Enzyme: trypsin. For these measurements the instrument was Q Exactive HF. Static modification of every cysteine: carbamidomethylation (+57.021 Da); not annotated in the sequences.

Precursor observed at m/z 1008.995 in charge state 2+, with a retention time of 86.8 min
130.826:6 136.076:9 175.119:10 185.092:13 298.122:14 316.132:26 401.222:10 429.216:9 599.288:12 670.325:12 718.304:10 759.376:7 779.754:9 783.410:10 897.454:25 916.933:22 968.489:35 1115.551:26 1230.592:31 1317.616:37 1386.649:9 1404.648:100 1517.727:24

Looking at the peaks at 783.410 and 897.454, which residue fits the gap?
Delta = 114.044; match: asparagine (N) (residue mass 114.043).

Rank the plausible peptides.
IAPSMLSSDFANLASEAHR (prob. 99%)

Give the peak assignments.
ion	m/z
y13	1404.65
y12	1317.62
y9	968.49
y11	1230.59
y10	1115.55
internal PSM	316.13
y8	897.45
y14	1517.73
y17++	916.93
internal PSM-H2O	298.12
internal PS	185.09
y5	599.29
y6	670.33
y1	175.12
y7	783.41
internal PSML	429.22
y13-H2O	1386.65
y14++	759.38

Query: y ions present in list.
y1, y5, y6, y7, y8, y9, y10, y11, y12, y13, y14 and y17.

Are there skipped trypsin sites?
No.

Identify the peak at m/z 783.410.
The peak at m/z 783.410 comes from y7, that is, the last 7 residues (LASEAHR), charge 1+.